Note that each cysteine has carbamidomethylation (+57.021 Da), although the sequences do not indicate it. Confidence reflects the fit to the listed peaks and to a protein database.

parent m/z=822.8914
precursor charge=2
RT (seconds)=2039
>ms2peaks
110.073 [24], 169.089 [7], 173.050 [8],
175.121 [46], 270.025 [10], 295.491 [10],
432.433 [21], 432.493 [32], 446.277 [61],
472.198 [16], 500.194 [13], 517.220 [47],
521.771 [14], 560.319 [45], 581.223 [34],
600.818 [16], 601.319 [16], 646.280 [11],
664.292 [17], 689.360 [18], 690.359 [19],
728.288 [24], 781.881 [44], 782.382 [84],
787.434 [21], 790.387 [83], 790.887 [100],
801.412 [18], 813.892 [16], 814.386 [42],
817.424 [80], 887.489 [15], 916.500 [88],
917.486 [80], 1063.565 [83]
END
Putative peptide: QAMNHFVQENGTLR - very likely
Modifications: none
Calculated monoisotopic mass: 1643.7838 Da
Mass error: -9.5 ppm
Explained intensity: 42%
Bonds covered: 8 of 13
Source protein: Nectin-4 (NECTIN4, Q96NY8)
Measured neutral mass: 1643.768 Da
Peak annotations:
imm. H	110.073
y1+	175.121
y4+	446.277
y5+	560.319
y10++	600.818
y10++ isotope	601.319
y6+	689.360
parent-H2O++	813.892
parent-NH3++	814.386
y7+	817.424
y8+	916.500
y9+	1063.565

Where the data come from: In terms of species, the sample is from Homo sapiens. Peptides were generated by digestion with trypsin. Fragmentation = HCD.